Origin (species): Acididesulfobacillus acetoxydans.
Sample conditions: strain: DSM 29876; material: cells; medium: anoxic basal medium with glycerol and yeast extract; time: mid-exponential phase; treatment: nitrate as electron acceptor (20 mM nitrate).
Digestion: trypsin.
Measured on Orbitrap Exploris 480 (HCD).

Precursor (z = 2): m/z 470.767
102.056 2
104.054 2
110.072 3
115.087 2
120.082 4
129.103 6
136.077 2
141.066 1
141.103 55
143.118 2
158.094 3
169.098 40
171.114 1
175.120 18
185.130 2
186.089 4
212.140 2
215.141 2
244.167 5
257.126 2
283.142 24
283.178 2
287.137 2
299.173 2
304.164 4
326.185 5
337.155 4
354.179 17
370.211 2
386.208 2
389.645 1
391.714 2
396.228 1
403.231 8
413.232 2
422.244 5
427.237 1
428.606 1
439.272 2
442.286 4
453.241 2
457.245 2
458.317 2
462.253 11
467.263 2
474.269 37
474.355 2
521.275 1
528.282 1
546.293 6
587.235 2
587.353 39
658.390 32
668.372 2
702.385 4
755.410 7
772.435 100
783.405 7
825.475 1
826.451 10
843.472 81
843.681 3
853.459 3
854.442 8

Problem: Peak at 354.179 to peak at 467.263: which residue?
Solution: With a residue mass of 113.084, leucine or isoleucine (L/I) matches the gap of 113.084.

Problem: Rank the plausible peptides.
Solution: PANALAVER
P(correct): 99%

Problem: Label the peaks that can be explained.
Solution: 175.120 is y1+, 304.164 is y2+, 403.231 is y3+, 474.269 is y4+, 587.353 is y5+, 658.390 is y6+, 772.435 is y7+, 843.472 is y8+, 422.244 is y8++, 169.098 is b2+, 283.142 is b3+, 354.179 is b4+, 467.263 is b5+, 158.094 is y1-NH3+, 287.137 is y2-NH3+, 386.208 is y3-NH3+, 457.245 is y4-NH3+, 755.410 is y7-NH3+, 826.451 is y8-NH3+, 413.232 is y8-H2O++, 337.155 is b4-NH3+, 521.275 is b6-NH3+, 141.103 is a2+, 326.185 is a4+, 439.272 is a5+, 462.253 is p-NH3++, 143.118 is int AV-CO, 171.114 is int AV, 185.130 is int AL, 186.089 is int AN, 257.126 is int ANA, 299.173 is int NAL, 370.211 is int ANAL, 102.056 is immonium E

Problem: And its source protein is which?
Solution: Bifunctional protein GlmU (glmU, A0A8S0WVV4), residues 430 to 438.

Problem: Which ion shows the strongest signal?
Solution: The signal at m/z 772.435 is annotated y7+: the last 7 residues (NALAVER), charge 1+.

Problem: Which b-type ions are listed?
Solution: b2, b3, b4 and b5.

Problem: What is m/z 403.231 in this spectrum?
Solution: At m/z 403.231: y3+, corresponding to the last 3 residues (VER), charge 1+.